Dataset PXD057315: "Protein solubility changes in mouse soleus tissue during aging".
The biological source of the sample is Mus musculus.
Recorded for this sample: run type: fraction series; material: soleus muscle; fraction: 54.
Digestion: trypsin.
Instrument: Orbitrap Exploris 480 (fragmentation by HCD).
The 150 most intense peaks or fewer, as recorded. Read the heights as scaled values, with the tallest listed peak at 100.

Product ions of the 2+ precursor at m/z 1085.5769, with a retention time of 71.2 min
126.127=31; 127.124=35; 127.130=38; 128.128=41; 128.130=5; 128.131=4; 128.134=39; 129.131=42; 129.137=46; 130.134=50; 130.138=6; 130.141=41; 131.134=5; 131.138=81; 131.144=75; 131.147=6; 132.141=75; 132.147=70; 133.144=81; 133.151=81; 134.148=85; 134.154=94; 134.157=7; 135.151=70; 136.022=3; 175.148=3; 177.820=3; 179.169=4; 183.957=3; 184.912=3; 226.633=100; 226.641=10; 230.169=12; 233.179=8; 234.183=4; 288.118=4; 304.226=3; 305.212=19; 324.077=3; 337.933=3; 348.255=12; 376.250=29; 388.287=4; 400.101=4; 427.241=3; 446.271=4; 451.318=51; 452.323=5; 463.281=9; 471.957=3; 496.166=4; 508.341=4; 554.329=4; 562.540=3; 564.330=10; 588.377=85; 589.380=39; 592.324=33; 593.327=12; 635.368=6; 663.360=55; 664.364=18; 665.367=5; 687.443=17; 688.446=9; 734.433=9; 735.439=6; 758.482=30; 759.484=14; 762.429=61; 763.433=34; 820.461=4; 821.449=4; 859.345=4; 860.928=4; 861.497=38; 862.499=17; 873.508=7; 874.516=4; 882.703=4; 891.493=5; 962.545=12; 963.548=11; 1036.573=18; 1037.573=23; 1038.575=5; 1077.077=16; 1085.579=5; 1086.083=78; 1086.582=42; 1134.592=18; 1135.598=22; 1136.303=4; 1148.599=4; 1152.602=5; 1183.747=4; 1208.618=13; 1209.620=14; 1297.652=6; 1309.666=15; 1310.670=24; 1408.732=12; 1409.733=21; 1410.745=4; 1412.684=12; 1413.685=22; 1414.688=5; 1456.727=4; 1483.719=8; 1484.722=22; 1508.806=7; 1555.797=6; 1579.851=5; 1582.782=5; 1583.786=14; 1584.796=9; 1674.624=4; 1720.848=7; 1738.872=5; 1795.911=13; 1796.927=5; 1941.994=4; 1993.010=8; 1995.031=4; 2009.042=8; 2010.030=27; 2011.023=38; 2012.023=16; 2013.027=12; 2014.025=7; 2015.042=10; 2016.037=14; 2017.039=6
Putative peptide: [+304.2071]-ASEAVVTGDYDAVHK[+304.2071]
Estimated confidence: 99%
Formula: C83[13C]14H154N20[15N]4O31
Error: -7.9 ppm
Explained intensity: 76%
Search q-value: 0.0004
Taxon: Mus musculus
Measured neutral mass: 2169.139 Da
Stretches of unproven order: G8-D9
Annotated peaks: 134.154 = reporter | 134.148 = reporter | 588.377 = y2 | 133.144 = reporter | 131.138 = reporter | 133.151 = reporter | 131.144 = reporter | 132.141 = reporter | 132.147 = reporter | 135.151 = reporter | 762.429 = b5 | 663.360 = b4 | 451.318 = y1 | 130.134 = reporter | 129.137 = reporter | 129.131 = reporter | 128.128 = reporter | 130.141 = reporter | 128.134 = reporter | 589.380 = y2+i | 127.130 = reporter | 861.497 = b6 | 127.124 = reporter | 763.433 = b5+i | 592.324 = b3 | 126.127 = reporter | 758.482 = y4 | 376.250 = b1 | 1310.670 = y9+i | 1037.573 = y6+i | 1135.598 = b9+i | 1409.733 = y10+i | 305.212 = tag ion | 1036.573 = y6 | 664.364 = b4+i | 1134.592 = b9 | 687.443 = y3 | 862.499 = b6+i | 1077.077 = p-NH3^2 | 1309.666 = y9 | 1209.620 = y8+i | 759.484 = y4+i | 1208.618 = y8 | 1408.732 = y10 | 1412.684 = b11 | 348.255 = a1 | 962.545 = b7 | 593.327 = b3+i | 963.548 = b7+i | 564.330 = a3 | 688.446 = y3+i | 463.281 = b2 | 734.433 = a5 | 1483.719 = b12 | 873.508 = y5 | 134.157 = reporter | 635.368 = a4 | 131.147 = reporter | 735.439 = a5+i | 130.138 = reporter | 1297.652 = b10 | 1582.782 = b13 | 452.323 = y1+i | 1038.575 = y6+2i | 131.134 = reporter | 1085.579 = p^2 | 128.130 = reporter | 665.367 = b4+2i | 128.131 = reporter | 288.118 = int. SEA | 874.516 = y5+i | 1410.745 = y10+2i